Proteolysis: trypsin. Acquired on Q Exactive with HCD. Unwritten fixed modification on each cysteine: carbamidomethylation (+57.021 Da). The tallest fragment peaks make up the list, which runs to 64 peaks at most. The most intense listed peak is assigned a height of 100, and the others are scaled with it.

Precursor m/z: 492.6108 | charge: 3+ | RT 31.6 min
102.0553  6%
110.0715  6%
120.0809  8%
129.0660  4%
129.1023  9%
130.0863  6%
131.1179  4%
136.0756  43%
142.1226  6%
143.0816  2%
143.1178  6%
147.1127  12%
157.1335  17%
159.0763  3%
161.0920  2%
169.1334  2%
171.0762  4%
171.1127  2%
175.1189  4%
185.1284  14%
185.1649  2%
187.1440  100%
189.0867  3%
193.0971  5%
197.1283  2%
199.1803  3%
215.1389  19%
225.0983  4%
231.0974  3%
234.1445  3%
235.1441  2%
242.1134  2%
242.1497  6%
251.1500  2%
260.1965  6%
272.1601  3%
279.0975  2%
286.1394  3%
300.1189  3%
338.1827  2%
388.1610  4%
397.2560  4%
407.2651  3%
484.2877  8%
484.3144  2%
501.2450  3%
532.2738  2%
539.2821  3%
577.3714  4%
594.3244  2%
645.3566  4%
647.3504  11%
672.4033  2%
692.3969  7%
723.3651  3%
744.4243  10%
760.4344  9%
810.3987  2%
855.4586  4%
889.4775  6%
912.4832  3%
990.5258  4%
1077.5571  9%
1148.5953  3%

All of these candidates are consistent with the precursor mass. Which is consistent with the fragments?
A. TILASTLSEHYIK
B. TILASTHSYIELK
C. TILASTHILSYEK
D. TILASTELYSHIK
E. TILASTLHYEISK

D
The b and y ions that match come to 8 for A, 8 for B, 7 for C, 12 for D and 8 for E.

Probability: 99%
Fragment matches:
147.1127: y1 +K
260.1965: y2 +I
397.2560: y3 +H
484.2877: y4 +S
647.3504: y5 +Y
760.4344: y6 +L
889.4775: y7 +E
990.5258: y8 +T
1077.5571: y9 +S
539.2821: y9^2+
1148.5953: y10 +A
215.1389: b2 +TI
129.1023: y1-H2O
130.0863: y1-NH3
197.1283: b2-H2O
187.1440: a2
157.1335: internal-LA-CO
159.0763: internal-AS
161.0920: internal-ST-CO
171.0762: internal-ST-H2O
185.1284: internal-LA
189.0867: internal-ST
225.0983: internal-SH
231.0974: internal-TE
251.1500: internal-HI
272.1601: internal-LAS
338.1827: internal-SHI
388.1610: internal-YSH
501.2450: internal-LYSH
102.0553: imm E
110.0715: imm H
136.0756: imm Y